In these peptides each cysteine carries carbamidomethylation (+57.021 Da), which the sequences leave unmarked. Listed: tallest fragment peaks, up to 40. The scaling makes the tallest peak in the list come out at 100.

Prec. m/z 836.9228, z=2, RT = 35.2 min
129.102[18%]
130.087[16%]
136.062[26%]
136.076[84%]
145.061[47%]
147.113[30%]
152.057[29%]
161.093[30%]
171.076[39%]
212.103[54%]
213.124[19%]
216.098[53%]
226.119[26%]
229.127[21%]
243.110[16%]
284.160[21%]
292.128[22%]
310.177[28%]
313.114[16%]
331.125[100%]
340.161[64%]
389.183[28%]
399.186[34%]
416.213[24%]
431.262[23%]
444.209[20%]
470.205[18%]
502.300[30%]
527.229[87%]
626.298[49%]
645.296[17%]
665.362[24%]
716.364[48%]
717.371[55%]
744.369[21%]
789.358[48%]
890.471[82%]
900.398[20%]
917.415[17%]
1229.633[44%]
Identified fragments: 129.10: y1-H2O | 130.09: y1-NH3 | 136.08: Y immonium | 145.06: b2 | 147.11: y1 | 216.10: b3 | 313.11: b4-H2O | 331.13: b4 | 340.16: PNQ internal | 389.18: PQY internal | 416.21: a5 | 431.26: y4 | 444.21: b5 | 502.30: y5 | 645.30: PQYAAN internal | 665.36: y6 | 890.47: y8 | 1229.63: y11
Suggested sequence: SGADLPNQPQYAANVK
Estimated confidence: 0.90
Next best: none in contention
PTMs: none | Chemical formula: C72H113N21O25 | Error: +5.6 ppm | Intensity explained: 50% | Cleavages seen: 9 of 15 | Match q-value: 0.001 | Measured neutral mass: 1671.831 Da | Residues whose order the peaks leave open: S1-G2, P6-Q8, P9-Q10, A13-V15

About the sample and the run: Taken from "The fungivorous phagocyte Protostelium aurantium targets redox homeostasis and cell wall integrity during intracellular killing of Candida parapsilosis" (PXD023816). Organisms in this study: Lodderomyces parapsilosis and Planoprotostelium fungivorum. The study examines how the fungivorous amoeba Protostelium aurantium kills the pathogenic yeast Candida parapsilosis. Intracellular vesicles (cytoplasmic granules) of amoebae fed on C. parapsilosis were isolated, acid-extracted and analysed by proteomics to identify fungolytic vesicular proteins. Amoebae sonicated; granule-enriched pellet extracted with 2% acetic acid, concentrated (10 kDa filter), reduced, alkylated, precipitated, trypsin/LysC digested; nano-LC (Acclaim PepMap C18, 50 cm) on Q Exactive HF, positive mode, data-dependent Top15 HCD. Experimental condition: material: amoeba trophozoite cytoplasmic granules; medium: 2 mM phosphate buffer with Candida parapsilosis as food; extract: 2% acetic acid extract of membrane pellet, 10 kDa concentrated. The protease here was trypsin. The spectra were recorded on Q Exactive HF.